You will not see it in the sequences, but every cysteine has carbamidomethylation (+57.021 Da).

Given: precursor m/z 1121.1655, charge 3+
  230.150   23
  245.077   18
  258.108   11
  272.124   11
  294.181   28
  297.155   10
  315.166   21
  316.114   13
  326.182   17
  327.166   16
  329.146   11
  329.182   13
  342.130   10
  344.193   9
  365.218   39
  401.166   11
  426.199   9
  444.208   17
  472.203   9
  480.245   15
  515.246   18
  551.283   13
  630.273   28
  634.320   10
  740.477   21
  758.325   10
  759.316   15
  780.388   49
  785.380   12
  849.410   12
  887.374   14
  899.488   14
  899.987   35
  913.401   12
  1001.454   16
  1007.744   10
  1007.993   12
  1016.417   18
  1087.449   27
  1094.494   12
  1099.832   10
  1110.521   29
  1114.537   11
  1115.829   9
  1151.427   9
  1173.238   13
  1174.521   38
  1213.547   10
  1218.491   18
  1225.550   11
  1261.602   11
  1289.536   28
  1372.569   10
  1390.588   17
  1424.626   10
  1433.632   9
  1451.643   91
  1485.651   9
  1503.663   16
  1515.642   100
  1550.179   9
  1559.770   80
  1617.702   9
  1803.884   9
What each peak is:
- 294.181: y2
- 365.218: y3
- 480.245: y4
- 551.283: y5
- 913.401: y9
- 1174.521: y12
- 1515.642: y15
- 758.325: y15++
- 315.166: b3
- 444.208: b4
- 515.246: b5
- 630.273: b6
- 759.316: b7
- 887.374: b8
- 1016.417: b9
- 1087.449: b10
- 1218.491: b11
- 1289.536: b12
- 1390.588: b13
- 1503.663: b14
- 1617.702: b15
- 1094.494: b20++
- 634.320: y6-CH4SO
- 849.410: y9-CH4SO
- 1110.521: y12-CH4SO
- 1225.550: y13-CH4SO
- 1451.643: y15-CH4SO
- 297.155: b3-H2O
- 426.199: b4-H2O
- 1372.569: b13-H2O
- 1485.651: b14-H2O
- 1099.832: prec-CH4SO+++
- 230.150: int TK
- 245.077: int DE
- 258.108: int EQ
- 316.114: int DEA
- 326.182: int NTK-H2O
- 329.146: int QEA
- 329.182: int TLN
- 342.130: int PED
- 344.193: int NTK
Sequences that fit:
1. AKDEADEQEAMATLNTKPEDGGFGSAM(+15.99)ADAFK [0.99]
Monoisotopic mass: 3360.4762 Da
Bond coverage: 20 of 31
Order taken from the database: A1-D3, T16-K17, P18-D20, G21-F23, G24-M27, F31-K32

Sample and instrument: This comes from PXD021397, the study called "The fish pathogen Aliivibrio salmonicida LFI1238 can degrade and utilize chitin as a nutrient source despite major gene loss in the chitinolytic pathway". The sample was obtained from Aliivibrio salmonicida LFI1238. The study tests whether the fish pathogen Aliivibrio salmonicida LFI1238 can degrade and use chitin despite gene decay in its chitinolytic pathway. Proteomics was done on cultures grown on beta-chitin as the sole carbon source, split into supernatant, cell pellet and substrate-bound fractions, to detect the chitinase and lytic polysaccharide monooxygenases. Sample details: strain: LFI1238; medium: minimal medium with 1% beta-chitin as sole carbon source; time: mid-exponential phase. Cleavage enzyme: trypsin. MS instrument: Q Exactive | fragmentation: HCD.